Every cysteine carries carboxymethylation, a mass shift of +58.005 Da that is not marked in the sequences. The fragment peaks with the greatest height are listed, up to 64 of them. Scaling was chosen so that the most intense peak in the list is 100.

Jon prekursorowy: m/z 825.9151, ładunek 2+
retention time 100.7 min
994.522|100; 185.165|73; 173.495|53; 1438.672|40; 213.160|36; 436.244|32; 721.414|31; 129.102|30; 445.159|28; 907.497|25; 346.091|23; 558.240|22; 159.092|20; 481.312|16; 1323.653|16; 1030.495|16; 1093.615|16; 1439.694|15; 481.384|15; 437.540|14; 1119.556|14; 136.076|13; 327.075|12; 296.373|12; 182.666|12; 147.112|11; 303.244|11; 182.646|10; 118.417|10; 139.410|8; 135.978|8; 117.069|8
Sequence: IVDDDVSWTAISTTK (firm)
Molecular formula: C72H115N17O27 | Mass error: +0.5 ppm | Share of listed intensity explained: 65% | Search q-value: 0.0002 | Protein: BUD13 homolog (BUD13, Q9BRD0) | Taxon: Homo sapiens
Peaks accounted for:
y1 147.112
y4 436.244
y7 721.414
y8 907.497
y9 994.522
y12 1323.653
y13 1438.672
b2 213.160
b5 558.240
y1-H2O 129.102
a2 185.165
internal DDD 346.091
internal VDDD 445.159
W immonium 159.092

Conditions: Taxonomy: Homo sapiens. Recorded for this sample: material: immortalized podocytes, streptavidin pulldown; treatment: BioID bait Rac1; genotype: wild type. The proteins were cleaved with trypsin. Data acquired on Orbitrap Fusion.